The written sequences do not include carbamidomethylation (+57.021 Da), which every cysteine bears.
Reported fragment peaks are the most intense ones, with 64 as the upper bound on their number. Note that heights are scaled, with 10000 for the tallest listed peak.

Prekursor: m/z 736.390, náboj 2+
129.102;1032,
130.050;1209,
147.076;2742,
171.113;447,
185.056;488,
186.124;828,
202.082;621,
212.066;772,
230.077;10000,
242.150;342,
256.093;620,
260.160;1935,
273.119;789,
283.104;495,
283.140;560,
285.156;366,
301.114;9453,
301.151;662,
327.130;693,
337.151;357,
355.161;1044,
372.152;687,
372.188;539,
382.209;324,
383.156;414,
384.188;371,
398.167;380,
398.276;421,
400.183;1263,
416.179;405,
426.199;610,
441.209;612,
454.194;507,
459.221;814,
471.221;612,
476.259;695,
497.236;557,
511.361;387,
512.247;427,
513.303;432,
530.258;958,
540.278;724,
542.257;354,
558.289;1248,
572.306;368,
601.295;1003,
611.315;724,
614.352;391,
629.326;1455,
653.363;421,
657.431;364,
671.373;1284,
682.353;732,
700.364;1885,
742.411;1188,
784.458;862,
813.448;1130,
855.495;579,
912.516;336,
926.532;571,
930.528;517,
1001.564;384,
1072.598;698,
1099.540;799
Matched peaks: 147.076 is y1, 260.160 is y2, 657.431 is y6, 930.528 is y9, 1001.564 is y10, 1072.598 is y11, 230.077 is b2, 301.114 is b3, 400.183 is b4, 471.221 is b5, 542.257 is b6, 1099.540 is b12, 130.050 is y1-NH3, 242.150 is y2-H2O, 855.495 is y8-H2O, 912.516 is y9-H2O, 212.066 is b2-H2O, 283.104 is b3-H2O, 383.156 is b4-NH3, 454.194 is b5-NH3, 202.082 is a2, 273.119 is a3, 372.188 is a4, 171.113 is int(AV), 186.124 is int(GK), 285.156 is int(NAV), 301.151 is int(DGK), 398.276 is int(GKVI)
What it could be: {"DNAVAAGTDGKVILQ": "99%"}
Calculated monoisotopic mass: 1470.7678 Da
Share of listed intensity explained: 59%
Bonds covered: 9 of 14
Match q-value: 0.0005
Source protein: Lupus La protein (ssb-1, O01806)
Location: 285-299
Organism: Caenorhabditis elegans
Neutral mass: 1470.765 Da
Specificity: one end was not made by the enzyme

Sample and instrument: Taxon: Caenorhabditis elegans. Recorded for this sample: strain: syp-4::ha(ie29); gfp::cosa-1(meIs8); genotype: HA-tagged SYP-4, GFP-tagged COSA-1; material: meiotic nuclei from germline; time: young adult (48 hours after L1); medium: peptone-enriched nematode growth medium with E. coli OP50; treatment: bait: anti-HA antibody (SYP-4::HA); extract: anti-HA immunoprecipitation, in-gel digestion. Proteins were proteolysed with chymotrypsin.